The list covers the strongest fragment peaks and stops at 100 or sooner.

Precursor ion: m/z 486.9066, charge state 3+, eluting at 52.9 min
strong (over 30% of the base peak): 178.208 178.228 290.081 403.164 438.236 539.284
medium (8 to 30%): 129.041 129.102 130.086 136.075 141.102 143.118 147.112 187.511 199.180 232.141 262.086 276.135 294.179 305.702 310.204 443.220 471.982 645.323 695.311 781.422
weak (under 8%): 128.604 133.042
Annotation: 129.102 = y1-H2O | 130.086 = y1-NH3 | 133.042 = a1 | 147.112 = y1 | 262.086 = a2 | 276.135 = int(FQ) | 290.081 = b2 | 294.179 = y2 | 403.164 = b3 | 438.236 = y4 | 539.284 = y5 | 781.422 = y6
Candidate: C[Carbamidomethyl]ELFQK[GG]TGSFK
ID confidence: almost certain, 99%
Chemical formula: C64H99N17O20S; Monoisotopic mass: 1457.6973 Da; Mass error: +0.5 ppm; Matched intensity: 45%; Taxon: Homo sapiens; Precursor neutral mass: 1457.698 Da

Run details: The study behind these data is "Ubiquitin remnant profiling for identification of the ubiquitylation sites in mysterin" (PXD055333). The specimen is from Homo sapiens. Sample conditions: strain: HEK293T; material: cells; genotype: mysterin RING finger and RZ finger mutant (H4014N/H4509A) overexpression; extract: K-ε-GG ubiquitin remnant peptide enrichment. Enzyme: trypsin. The peptide ions were fragmented by HCD; the mass spectrometer was Orbitrap Fusion Lumos.